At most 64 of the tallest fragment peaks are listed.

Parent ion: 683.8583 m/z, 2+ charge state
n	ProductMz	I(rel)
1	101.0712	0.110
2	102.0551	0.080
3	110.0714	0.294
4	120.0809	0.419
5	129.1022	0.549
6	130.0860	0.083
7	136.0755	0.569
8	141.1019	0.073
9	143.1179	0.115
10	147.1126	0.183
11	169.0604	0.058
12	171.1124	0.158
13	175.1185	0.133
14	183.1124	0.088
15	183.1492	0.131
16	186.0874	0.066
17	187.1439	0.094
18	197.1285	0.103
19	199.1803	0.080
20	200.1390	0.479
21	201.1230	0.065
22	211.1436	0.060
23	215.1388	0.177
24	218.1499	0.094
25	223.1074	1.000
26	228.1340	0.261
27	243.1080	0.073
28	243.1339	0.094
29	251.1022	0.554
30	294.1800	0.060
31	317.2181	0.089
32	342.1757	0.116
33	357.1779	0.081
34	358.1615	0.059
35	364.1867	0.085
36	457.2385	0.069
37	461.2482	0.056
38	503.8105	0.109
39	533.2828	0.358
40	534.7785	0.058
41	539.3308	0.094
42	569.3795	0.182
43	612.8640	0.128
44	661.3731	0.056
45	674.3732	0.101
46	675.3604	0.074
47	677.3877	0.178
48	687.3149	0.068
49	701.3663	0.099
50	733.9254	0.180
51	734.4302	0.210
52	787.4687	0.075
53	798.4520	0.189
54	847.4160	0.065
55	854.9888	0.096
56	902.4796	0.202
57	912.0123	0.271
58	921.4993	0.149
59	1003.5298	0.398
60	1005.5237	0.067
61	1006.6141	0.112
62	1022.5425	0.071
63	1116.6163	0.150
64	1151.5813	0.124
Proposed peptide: SYLTDIDEIVAK - 0.99
Mods: none
Elemental formula: C61H99N13O22
Calculated mass: 1365.7028 Da
Bond coverage: 7 of 11
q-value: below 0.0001
Protein: Dynein beta chain, ciliary (A0A7M7H569)
Location: 929-940
Taxon: Nasonia vitripennis
Measured neutral mass: 1365.702 Da
Order not shown by the fragments: S1-Y2, D5-I6, D7-I9
Peak labels: 102.0551 -> E immonium; 129.1022 -> y(1)-H2O; 130.0860 -> y(1)-NH3; 136.0755 -> Y immonium; 147.1126 -> y(1); 200.1390 -> y(2)-H2O; 201.1230 -> y(2)-NH3; 218.1499 -> y(2); 223.1074 -> a(2); 251.1022 -> b(2); 317.2181 -> y(3); 358.1615 -> internal IDE; 364.1867 -> b(3); 674.3732 -> y(6); 902.4796 -> y(8); 1003.5298 -> y(9); 1116.6163 -> y(10)

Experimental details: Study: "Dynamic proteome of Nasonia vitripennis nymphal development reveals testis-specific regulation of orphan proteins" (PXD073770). The sample under study is from Nasonia vitripennis. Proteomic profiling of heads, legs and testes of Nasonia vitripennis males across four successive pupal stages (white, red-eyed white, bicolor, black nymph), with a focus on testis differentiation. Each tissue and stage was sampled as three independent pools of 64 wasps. The peptides come from proteins digested with trypsin. For these measurements the instrument was Q Exactive HF.